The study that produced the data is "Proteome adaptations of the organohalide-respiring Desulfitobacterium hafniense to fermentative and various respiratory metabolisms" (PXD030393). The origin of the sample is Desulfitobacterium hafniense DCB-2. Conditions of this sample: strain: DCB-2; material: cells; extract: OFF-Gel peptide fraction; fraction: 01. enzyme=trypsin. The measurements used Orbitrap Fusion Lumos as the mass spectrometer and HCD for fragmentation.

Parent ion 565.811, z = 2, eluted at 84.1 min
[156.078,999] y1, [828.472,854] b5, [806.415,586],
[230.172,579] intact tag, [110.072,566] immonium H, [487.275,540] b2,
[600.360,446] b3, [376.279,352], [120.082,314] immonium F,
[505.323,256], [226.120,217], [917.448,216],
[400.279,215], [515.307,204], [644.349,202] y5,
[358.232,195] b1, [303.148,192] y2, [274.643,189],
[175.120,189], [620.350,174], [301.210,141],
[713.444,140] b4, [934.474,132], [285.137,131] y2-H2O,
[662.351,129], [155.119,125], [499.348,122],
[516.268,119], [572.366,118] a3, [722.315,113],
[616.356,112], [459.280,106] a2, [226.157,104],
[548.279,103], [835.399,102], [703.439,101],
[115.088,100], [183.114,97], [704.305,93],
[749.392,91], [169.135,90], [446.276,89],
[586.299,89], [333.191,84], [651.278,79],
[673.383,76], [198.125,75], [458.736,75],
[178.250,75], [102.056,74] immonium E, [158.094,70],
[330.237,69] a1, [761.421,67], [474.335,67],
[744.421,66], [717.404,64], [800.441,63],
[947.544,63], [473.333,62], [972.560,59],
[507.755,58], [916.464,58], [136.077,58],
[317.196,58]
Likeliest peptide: [+229.1629]-QELIDFH, probability 98%
Mods: a TMT 6/10/11-plex tag on the N-terminus; Formula: C49[13C]4H80N11[15N]O15; Backbone bonds with an ion: 6 of 6; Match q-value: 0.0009